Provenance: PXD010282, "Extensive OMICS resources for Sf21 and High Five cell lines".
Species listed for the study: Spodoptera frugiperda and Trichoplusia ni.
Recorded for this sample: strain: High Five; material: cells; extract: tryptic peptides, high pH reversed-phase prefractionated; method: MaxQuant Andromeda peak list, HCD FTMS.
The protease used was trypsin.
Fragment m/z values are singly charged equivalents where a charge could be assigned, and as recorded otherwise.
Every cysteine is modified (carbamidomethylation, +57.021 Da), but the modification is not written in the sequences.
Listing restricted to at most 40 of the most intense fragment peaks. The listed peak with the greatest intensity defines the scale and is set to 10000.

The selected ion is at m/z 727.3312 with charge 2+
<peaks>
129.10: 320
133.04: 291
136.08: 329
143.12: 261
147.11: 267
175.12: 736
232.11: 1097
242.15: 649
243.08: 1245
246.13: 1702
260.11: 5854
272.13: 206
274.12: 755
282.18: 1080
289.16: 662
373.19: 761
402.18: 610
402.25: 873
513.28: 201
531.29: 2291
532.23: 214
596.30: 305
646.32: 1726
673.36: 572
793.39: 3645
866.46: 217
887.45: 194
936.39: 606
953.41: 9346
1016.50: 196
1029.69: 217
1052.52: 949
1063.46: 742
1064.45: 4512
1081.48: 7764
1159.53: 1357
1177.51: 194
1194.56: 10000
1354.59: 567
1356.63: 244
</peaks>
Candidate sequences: {"VCLQCFDELNR": "99%"}
Mods: only the fixed ones
Monoisotopic mass: 1452.6490 Da
Mass error: -0.8 ppm
Explained intensity: 87%
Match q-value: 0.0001
Protein match: Pleckstrin homology domain-containing family F member 2 isoform X1 (LOC113494918, A0A7E5VLN8)
Order taken from the database: none
Identified fragments: 133.04 is imm. C(cam) | 175.12 is y1+ | 232.11 is a2+ | 242.15 is int. LQ | 246.13 is int. CL-CO | 260.11 is b2+ | 272.13 is y2-NH3+ | 274.12 is int. CL | 289.16 is y2+ | 373.19 is b3+ | 402.18 is int. CLQ | 402.25 is y3+ | 513.28 is y4-H2O+ | 531.29 is y4+ | 646.32 is y5+ | 793.39 is y6+ | 936.39 is y7-NH3+ | 953.41 is y7+ | 1063.46 is y8-H2O+ | 1064.45 is y8-NH3+ | 1081.48 is y8+ | 1194.56 is y9+ | 1354.59 is y10+